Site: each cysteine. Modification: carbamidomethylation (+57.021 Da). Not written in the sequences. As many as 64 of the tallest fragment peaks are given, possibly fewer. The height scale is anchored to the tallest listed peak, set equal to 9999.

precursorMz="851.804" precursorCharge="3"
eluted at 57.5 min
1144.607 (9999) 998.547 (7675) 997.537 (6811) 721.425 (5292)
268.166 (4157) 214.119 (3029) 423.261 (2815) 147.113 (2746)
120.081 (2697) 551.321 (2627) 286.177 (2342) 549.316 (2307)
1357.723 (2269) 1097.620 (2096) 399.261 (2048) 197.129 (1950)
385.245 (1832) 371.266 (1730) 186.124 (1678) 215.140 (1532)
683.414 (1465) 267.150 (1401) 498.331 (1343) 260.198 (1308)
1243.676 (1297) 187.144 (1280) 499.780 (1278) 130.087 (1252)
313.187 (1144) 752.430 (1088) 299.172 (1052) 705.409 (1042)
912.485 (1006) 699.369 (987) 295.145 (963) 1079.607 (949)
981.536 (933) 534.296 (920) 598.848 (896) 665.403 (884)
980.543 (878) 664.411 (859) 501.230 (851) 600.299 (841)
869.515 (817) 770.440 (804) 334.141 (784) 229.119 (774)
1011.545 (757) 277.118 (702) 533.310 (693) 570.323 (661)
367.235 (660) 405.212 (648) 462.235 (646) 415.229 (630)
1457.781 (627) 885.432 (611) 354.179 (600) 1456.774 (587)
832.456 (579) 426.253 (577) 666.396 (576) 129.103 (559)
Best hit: ITAIVNASVEVVNVFFEGIQYIK, probability 99%
Formula: C120H189N27O34
Share of listed intensity explained: 87%
Protein match: Dual specificity protein phosphatase 21 (DUSP21, Q9H596)
Peak identities: 120.08 is immonium F | 129.10 is y1-H2O | 130.09 is y1-NH3 | 147.11 is y1 | 186.12 is internal VN-CO | 187.14 is a2 | 197.13 is b2-H2O | 214.12 is internal VN | 215.14 is b2 | 229.12 is internal VE | 260.20 is y2 | 267.15 is internal FF-CO | 268.17 is b3-H2O | 277.12 is internal FE | 286.18 is b3 | 295.15 is internal FF | 299.17 is internal GIQ | 313.19 is internal VVN | 334.14 is internal FEG | 371.27 is a4 | 385.25 is internal TAIV | 399.26 is b4 | 405.21 is internal IQY | 423.26 is y3 | 462.24 is internal GIQY | 498.33 is b5 | 533.31 is y4-H2O | 534.30 is y4-NH3 | 551.32 is y4 | 664.41 is y5 | 665.40 is b7-H2O | 683.41 is b7 | 721.43 is y6 | 752.43 is b8-H2O | 770.44 is b8 | 832.46 is y7-H2O | 869.52 is b9 | 980.54 is b10-H2O | 981.54 is b10-NH3 | 997.54 is y8 | 998.55 is b10 | 1079.61 is b11-H2O | 1097.62 is b11 | 1144.61 is y9 | 1243.68 is y10 | 1357.72 is y11 | 1456.77 is y12 | 1457.78 is y12 13C

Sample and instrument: The biological source of the sample is Homo sapiens. The protease used was trypsin. Fragmentation technique: HCD.